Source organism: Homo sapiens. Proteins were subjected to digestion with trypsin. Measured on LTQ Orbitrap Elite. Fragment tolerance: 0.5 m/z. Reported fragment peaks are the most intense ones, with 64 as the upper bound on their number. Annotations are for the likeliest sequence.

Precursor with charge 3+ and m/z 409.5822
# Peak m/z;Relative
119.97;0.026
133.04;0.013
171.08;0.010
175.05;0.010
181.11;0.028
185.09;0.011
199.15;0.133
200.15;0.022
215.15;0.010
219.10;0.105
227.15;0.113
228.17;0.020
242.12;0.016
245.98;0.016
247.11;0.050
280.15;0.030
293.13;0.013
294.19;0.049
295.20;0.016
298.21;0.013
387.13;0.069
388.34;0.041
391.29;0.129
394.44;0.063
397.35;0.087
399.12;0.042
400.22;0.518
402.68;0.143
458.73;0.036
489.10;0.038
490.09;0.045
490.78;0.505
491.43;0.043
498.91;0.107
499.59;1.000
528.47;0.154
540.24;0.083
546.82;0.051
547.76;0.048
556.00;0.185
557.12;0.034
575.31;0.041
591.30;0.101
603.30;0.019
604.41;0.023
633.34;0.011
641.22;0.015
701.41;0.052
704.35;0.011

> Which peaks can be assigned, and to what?
181.11 (y1), 280.15 (y2), 604.41 (y5), 701.41 (y6), 490.78 (y8(2+)), 540.24 (y9(2+)), 247.11 (b2), 219.10 (a2)

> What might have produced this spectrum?
1. FVM[Oxidation]K[Label:2H(4)]PPQVVR[Label:13C(6)] - 0.99

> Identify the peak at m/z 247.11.
Peak m/z 247.11 -> b2: the first 2 residues (FV), charge 1+.